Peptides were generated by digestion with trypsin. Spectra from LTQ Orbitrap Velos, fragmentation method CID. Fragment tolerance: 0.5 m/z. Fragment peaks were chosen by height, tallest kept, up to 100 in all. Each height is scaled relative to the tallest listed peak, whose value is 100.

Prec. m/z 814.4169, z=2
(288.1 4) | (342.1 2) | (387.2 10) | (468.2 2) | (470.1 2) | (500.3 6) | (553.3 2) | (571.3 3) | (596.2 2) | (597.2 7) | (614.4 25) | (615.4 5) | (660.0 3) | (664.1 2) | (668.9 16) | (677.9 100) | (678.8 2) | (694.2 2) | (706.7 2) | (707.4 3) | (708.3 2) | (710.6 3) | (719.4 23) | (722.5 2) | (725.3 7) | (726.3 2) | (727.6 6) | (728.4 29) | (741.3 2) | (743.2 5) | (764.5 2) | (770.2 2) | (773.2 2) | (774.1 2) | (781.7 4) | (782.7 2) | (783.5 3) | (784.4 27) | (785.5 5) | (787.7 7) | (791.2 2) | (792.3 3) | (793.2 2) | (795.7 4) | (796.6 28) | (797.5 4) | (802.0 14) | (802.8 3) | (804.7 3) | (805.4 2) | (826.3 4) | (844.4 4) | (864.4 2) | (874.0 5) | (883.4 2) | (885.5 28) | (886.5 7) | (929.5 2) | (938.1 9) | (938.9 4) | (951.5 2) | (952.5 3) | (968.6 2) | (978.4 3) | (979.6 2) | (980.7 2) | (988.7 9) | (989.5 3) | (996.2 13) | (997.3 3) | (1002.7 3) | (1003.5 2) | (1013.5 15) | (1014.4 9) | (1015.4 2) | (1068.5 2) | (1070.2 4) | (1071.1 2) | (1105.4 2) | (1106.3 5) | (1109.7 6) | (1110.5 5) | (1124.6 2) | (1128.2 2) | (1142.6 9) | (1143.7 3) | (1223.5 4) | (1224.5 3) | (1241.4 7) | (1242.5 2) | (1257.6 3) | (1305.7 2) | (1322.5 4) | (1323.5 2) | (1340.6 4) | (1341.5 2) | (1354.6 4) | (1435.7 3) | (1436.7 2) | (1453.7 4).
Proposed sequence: GDTPDEQTGINIVLR, probability 0.99
Chemical formula: C68H114N20O26; Precursor mass error: -1.3 ppm; Intensity explained: 65%; Bonds covered: 13 of 14; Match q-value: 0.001; Order taken from the database: G1-D2
Annotated peaks: 677.9: y12^2, 728.4: y13^2, 885.5: y8, 784.4: y7, 614.4: y5, 719.4: y13-18^2, 668.9: y12-18^2, 1013.5: y9, 996.2: b10-18, 387.2: y3, 1014.4: b10, 1142.6: y10, 597.2: b6-18, 725.3: b7-18, 886.5: y8 iso1, 727.6: y6, 500.3: y4, 615.4: y5 iso1, 743.2: b7, 785.5: y7 iso1, 1322.5: b13-18, 1340.6: b13, 844.4: b8, 1453.7: b14, 826.3: b8-18, 1354.6: y12, 1223.5: b12-18, 288.1: y2, 1257.6: y11, 1435.7: b14-18, 1143.7: y10 iso1, 468.2: b5-18, 883.4: b9-18, 1015.4: b10 iso1, 1124.6: y10-18, 1341.5: b13 iso1